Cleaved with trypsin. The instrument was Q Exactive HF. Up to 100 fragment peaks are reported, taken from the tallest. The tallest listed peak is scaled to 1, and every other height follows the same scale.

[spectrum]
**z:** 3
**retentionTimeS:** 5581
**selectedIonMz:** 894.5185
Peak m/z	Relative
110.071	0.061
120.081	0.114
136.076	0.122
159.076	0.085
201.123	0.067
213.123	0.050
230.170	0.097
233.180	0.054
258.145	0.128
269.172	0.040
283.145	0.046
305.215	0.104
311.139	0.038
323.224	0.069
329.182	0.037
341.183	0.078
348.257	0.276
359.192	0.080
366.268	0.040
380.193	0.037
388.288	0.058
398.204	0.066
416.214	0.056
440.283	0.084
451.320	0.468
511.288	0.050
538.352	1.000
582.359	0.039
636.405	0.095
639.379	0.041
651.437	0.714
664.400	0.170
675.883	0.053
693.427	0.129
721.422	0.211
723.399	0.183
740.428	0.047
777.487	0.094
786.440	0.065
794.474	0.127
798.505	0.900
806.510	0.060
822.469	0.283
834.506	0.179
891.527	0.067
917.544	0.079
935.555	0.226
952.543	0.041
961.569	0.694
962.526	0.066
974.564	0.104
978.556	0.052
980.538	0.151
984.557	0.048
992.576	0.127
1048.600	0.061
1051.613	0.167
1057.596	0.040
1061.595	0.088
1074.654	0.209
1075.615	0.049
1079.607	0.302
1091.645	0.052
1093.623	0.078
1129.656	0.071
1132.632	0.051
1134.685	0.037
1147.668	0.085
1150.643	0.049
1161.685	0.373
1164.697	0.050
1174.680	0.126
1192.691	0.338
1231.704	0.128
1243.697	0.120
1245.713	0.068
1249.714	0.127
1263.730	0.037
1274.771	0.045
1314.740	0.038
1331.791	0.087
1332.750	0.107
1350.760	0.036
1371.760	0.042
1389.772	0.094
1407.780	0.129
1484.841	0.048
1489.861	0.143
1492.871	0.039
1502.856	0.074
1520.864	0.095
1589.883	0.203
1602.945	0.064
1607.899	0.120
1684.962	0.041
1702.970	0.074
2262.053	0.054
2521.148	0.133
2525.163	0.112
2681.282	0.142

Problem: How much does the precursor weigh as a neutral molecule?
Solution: 2680.534 Da, from (m/z − 1.00728) × 3.

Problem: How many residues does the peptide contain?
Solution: Residues: 20.

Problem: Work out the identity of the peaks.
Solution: Imm-F at 120.081, Imm-Y at 136.076, int TG at 159.076, int VT at 201.123, int GVT at 258.145, int YF-CO at 283.145, intact tag at 305.215, int YF at 311.139, int LGTG at 329.182, int TGLS at 359.192, y1 at 451.320, y2 at 538.352, y3 at 651.437, y18(3+) at 740.428, y4 at 798.505, a7 at 952.543, y5 at 961.569, b7-H2O at 962.526, b7 at 980.538, a8 at 1051.613, b8-H2O at 1061.595, y6 at 1074.654, b8 at 1079.607, y7 at 1161.685, a9 at 1164.697, b9-H2O at 1174.680, b9 at 1192.691, b10-H2O at 1231.704, b10 at 1249.714, y8 at 1274.771, y9 at 1331.791, b11-H2O at 1332.750, b11 at 1350.760, b12-H2O at 1389.772, b12 at 1407.780, y11 at 1489.861, a13 at 1492.871, b13-H2O at 1502.856, b13 at 1520.864, b14-H2O at 1589.883, y12 at 1602.945, b14 at 1607.899, b15-H2O at 1702.970

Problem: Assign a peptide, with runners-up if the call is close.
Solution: (tmtpro)-TGVTGPYVLGTGLSLYFLSK(tmtpro) [99%]